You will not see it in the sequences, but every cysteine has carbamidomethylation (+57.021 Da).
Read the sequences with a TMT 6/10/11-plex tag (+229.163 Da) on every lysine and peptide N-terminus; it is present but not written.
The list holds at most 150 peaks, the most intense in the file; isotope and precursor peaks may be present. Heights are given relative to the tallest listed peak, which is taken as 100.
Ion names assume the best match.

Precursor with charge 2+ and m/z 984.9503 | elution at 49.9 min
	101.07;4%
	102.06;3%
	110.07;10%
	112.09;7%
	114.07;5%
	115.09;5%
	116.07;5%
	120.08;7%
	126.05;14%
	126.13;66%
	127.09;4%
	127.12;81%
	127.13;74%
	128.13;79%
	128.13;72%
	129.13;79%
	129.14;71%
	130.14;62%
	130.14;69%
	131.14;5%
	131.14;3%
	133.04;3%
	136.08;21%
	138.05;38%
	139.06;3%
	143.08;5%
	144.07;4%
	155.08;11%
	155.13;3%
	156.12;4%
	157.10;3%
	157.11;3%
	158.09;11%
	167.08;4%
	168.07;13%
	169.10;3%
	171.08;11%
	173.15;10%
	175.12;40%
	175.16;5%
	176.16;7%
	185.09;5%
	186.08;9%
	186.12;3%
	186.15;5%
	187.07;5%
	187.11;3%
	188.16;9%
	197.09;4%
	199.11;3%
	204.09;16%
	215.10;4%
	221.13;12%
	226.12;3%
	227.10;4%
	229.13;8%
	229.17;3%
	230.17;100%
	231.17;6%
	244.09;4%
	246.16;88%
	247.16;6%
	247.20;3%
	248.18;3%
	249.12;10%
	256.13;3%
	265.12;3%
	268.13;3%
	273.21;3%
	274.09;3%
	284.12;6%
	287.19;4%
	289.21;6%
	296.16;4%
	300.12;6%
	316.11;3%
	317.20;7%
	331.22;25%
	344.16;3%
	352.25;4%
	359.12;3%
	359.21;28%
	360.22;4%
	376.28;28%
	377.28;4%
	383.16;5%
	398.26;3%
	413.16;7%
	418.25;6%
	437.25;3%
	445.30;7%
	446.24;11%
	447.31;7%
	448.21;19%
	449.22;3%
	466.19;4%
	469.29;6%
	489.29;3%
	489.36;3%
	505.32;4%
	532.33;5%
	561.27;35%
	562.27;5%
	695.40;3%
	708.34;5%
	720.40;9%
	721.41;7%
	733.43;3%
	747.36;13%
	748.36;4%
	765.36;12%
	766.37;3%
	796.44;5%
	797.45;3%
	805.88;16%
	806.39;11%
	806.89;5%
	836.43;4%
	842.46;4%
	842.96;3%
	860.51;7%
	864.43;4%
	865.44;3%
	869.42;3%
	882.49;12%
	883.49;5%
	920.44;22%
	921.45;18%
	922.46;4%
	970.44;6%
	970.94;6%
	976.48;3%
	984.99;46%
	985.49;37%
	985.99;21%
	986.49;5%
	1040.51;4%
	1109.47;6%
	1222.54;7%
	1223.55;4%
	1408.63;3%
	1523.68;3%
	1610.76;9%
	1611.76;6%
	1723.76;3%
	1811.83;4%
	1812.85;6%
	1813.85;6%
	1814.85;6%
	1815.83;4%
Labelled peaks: y1 (175.12) | y2 (246.16) | y4 (448.21) | y7 (747.36) | y13 (1408.63) | b1 (317.20) | b2 (446.24) | b3 (561.27) | b4 (708.34) | b5 (765.36) | b6 (864.43) | b9 (1222.54) | b14 (1723.76) | y1-H2O (157.11) | y1-NH3 (158.09) | y2-NH3 (229.13) | y3-NH3 (344.16) | a1 (289.21) | a2 (418.25) | a6 (836.43) | int(NED) (359.12) | E immonium (102.06) | R-NH3 immonium (112.09) | F immonium (120.08) | whole tag (230.17) | tag reporter (126.13) | tag reporter (127.12) | tag reporter (127.13) | tag reporter (128.13) | tag reporter (128.13) | tag reporter (129.13) | tag reporter (129.14) | tag reporter (130.14) | tag reporter (130.14) | tag reporter (131.14) | tag reporter (131.14) | whole tag isotope (231.17) | y2 isotope (247.16) | y4 isotope (449.22) | b3 isotope (562.27) | y7 isotope (748.36) | b5 isotope (766.37) | b6 isotope (865.44) | b9 isotope (1223.55)
Candidate: SEDFGVNEDLADSDAR (confidence 99%)
Modifications: only the fixed ones; Elemental formula: C78[13C]4H126N21[15N]O34; Precursor error: -2.6 ppm; Cleavages seen: 10 of 15; Source protein: Annexin A1 (ANXA1, P04083); Position in protein: 189-204; Species: Homo sapiens; Precursor neutral mass: 1967.886 Da; Stretches of unproven order: N7-D9, L10-D12, S13-D14

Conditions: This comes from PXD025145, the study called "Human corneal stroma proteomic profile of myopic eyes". Biological source: Homo sapiens. The sample: run type: fraction series; material: corneal stroma tissue (surgical lenticule); clinical group: myopia; tmt channels: low myopia (3 pools) and high myopia (3 pools); fraction: fraction 2. enzyme=trypsin. Data were collected with HCD fragmentation on Q Exactive.